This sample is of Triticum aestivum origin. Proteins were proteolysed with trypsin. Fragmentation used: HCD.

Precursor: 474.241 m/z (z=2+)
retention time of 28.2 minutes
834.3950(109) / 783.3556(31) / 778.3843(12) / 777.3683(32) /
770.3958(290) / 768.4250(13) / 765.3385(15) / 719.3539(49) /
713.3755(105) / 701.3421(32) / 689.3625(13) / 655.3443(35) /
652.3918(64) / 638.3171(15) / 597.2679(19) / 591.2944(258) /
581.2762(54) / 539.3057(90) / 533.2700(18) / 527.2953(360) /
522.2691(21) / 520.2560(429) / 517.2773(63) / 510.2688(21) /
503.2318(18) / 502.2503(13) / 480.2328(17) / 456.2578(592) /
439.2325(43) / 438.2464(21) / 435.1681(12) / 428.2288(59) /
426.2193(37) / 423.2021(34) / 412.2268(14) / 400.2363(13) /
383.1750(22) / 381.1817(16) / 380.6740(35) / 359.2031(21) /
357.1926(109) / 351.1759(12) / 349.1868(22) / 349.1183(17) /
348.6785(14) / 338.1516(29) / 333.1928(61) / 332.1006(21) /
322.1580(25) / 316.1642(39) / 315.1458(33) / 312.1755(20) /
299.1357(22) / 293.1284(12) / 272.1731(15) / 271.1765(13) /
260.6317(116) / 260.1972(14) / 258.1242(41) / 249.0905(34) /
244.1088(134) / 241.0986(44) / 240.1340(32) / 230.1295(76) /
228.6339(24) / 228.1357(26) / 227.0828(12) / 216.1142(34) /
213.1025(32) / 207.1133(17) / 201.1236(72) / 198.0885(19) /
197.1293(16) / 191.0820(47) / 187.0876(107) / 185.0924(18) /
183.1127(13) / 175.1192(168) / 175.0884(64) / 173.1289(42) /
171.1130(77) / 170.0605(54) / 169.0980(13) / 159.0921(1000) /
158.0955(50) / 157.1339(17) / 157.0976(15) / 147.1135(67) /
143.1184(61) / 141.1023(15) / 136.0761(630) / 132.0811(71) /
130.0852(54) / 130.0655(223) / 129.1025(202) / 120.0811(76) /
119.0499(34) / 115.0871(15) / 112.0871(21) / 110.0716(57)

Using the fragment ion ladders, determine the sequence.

The 2+ precursor ion, m/z 474.241, has neutral mass 946.467 Da.

y series, C-terminal end first, starting from the mass of water plus a proton (19.018):
y1 175.1192: +156.1014 = R
y2 322.1580: +147.0388 = M(+15.99)
y3 423.2021: +101.0441 = T
y4 520.2560: +97.0539 = P
y5 591.2944: +71.0384 = A
y6 777.3683: +186.0739 = W
y7 834.3950: +57.0267 = G
From the final y ion to the full peptide (MH+): 113.08 = L/I

Series: b; read from: N-terminus; start: a proton (1.007):
b2 171.1130: +170.1057 = possibly A + V, or G + L/I (order not shown)
b3 357.1926: +186.0796 = W
b4 428.2288: +71.0362 = A

Assigned peptide LGWAPTM[Oxidation]R, theoretical mass 946.469 Da. The ladders do not distinguish L from I.

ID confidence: 0.99
Annotated peaks:
112.0871 → imm(R-NH3)
143.1184 → a2
159.0921 → imm(W)
171.1130 → b2
175.1192 → y1
228.6339 → y4-CH4SO 2+
260.6317 → y4 2+
315.1458 → int GWA
322.1580 → y2
357.1926 → b3
359.2031 → y3-CH4SO
380.6740 → y6-NH3 2+
400.2363 → a4
423.2021 → y3
428.2288 → b4
456.2578 → y4-CH4SO
502.2503 → y4-H2O
503.2318 → y4-NH3
520.2560 → y4
527.2953 → y5-CH4SO
591.2944 → y5
713.3755 → y6-CH4SO
770.3958 → y7-CH4SO
777.3683 → y6
834.3950 → y7